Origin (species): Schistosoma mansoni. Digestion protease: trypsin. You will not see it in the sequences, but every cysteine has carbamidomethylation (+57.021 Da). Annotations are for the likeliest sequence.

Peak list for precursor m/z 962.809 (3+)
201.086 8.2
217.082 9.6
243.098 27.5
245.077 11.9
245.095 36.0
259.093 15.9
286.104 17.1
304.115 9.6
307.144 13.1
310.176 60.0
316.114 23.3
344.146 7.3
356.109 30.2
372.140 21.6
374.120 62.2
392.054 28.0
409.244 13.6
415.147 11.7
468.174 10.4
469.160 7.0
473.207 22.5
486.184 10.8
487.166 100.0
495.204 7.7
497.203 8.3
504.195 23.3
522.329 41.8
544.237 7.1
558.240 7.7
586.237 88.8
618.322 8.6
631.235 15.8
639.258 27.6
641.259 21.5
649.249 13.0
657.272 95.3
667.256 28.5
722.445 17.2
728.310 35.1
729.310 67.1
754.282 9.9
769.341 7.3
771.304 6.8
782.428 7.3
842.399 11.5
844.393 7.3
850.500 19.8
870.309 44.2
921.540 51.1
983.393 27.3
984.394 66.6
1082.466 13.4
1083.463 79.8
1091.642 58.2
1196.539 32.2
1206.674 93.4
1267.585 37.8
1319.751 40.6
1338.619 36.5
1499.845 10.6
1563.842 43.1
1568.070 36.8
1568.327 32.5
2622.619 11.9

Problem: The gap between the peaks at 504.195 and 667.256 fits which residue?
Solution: It works out to 163.061, which fits tyrosine (Y) (residue mass 163.063).

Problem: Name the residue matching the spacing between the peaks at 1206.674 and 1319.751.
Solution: The separation is 113.077, consistent with leucine or isoleucine (L/I) at residue mass 113.084.

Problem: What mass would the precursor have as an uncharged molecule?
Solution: From (m/z − 1.00728) × 3 we get 2885.405 Da.

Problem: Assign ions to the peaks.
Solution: 310.176 y2 +YK, 409.244 y3 +V, 522.329 y4 +L, 722.445 y6 +TV, 850.500 y7 +Q, 921.540 y8 +A, 1091.642 y10 +GL, 1206.674 y11 +D, 1319.751 y12 +I, 1563.842 y14 +PM(+15.99), 782.428 y14++, 304.115 b3 +STD, 504.195 b5 +EA, 667.256 b6 +Y, 1499.845 y14-CH4SO, 286.104 b3-H2O, 415.147 b4-H2O, 486.184 b5-H2O, 649.249 b6-H2O, 639.258 a6, 316.114 internal DEA, 473.207 internal PM(+15.99)ID

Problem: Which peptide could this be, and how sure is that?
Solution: STDEAYIDLSNNPM(+15.99)IDGLAQTVLVYK (firm, 99%)

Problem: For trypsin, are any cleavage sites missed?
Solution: No missed sites.

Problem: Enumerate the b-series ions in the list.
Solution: b3, b5 and b6.